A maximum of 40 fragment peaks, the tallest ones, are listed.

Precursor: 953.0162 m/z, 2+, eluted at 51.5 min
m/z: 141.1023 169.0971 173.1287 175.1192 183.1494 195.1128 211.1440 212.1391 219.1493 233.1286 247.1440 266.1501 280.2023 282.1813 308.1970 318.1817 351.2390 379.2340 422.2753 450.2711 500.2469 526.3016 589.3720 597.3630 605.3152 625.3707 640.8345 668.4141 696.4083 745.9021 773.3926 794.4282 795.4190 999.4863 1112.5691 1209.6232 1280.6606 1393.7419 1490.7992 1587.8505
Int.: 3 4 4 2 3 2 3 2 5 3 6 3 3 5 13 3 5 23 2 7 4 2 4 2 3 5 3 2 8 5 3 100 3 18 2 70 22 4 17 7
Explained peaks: 175.1192 y1; 773.3926 y8; 999.4863 y10; 500.2469 y10++; 1112.5691 y11; 1209.6232 y12; 605.3152 y12++; 1280.6606 y13; 640.8345 y13++; 1393.7419 y14; 1490.7992 y15; 745.9021 y15++; 1587.8505 y16; 794.4282 y16++; 247.1440 b2; 318.1817 b3; 625.3707 b6; 696.4083 b7; 219.1493 a2; 668.4141 a7; 141.1023 internal-AP-CO; 169.0971 internal-AP; 183.1494 internal-PI-CO; 195.1128 internal-PP; 211.1440 internal-PI; 266.1501 internal-APP; 282.1813 internal-PIA; 308.1970 internal-PPI; 379.2340 internal-APPI; 589.3720 internal-PPIAPL
Rank 1: FVAPPIAPLPENASGPTAR
Assignment confidence: very strong
PTMs: none; Molecular formula: C87H137N23O25; Monoisotopic mass: 1904.0156 Da; Mass error: +1.2 ppm; Explained intensity: 92%; Cleavages seen: 10 of 18; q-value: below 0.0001; Species: Frankia alni; Precursor neutral mass: 1904.018 Da; Residues the ladder does not order: F1-V2, P10-E11, N12-A18

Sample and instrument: This sample is of Frankia alni ACN14a origin. Proteins briefly run into SDS-PAGE, excised as a single band, trypsin-digested; peptides analysed by nanoLC-MS/MS on a Q Exactive HF. Sample details: strain: ACN14a. Enzyme used for proteolysis: trypsin.